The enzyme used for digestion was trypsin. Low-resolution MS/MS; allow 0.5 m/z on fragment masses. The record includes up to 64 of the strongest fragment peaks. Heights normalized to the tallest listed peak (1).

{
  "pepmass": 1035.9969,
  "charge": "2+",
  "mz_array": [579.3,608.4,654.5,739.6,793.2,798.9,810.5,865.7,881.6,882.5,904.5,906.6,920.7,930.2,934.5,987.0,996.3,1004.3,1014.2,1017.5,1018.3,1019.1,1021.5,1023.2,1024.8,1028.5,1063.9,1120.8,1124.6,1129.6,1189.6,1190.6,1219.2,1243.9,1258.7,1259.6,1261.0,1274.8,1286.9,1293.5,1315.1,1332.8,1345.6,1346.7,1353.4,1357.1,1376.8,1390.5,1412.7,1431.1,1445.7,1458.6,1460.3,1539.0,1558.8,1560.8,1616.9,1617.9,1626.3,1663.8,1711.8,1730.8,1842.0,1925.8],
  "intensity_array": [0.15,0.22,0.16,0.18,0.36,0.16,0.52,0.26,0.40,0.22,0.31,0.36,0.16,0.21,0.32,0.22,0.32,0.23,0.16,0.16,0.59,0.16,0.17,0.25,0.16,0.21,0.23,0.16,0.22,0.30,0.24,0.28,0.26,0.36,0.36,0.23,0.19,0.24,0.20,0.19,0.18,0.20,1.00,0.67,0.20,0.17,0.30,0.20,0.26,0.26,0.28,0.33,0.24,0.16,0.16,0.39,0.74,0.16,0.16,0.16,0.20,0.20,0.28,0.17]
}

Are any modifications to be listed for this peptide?
Yes, list oxidation on M16.

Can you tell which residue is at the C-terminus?
K (lysine).

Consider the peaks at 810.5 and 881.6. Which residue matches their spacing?
They sit 71.1 apart, and that matches alanine (A) (residue mass 71.0).

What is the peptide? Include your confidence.
VNQIGTLSETFAAMEM(ox)ANK - 85%; VNQIGTLSETFAAM(ox)EMANK - 10%

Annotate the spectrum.
1345.6,y12
1616.9,y15
1346.7,y12 isotope
810.5,y7
881.6,y8
1258.7,y11
1458.6,y13
1129.6,y10
1445.7,b14-H2O
1190.6,b11
865.7,y16++
1259.6,y11 isotope
608.4,y5
882.5,y8 isotope
1028.5,y9
1332.8,b13
1711.8,y16-H2O or a16
739.6,y6
1617.9,y15 isotope

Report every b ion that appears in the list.
b11 and b13.

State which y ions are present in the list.
y5, y6, y7, y8, y9, y10, y11, y12, y13, y15 and y16.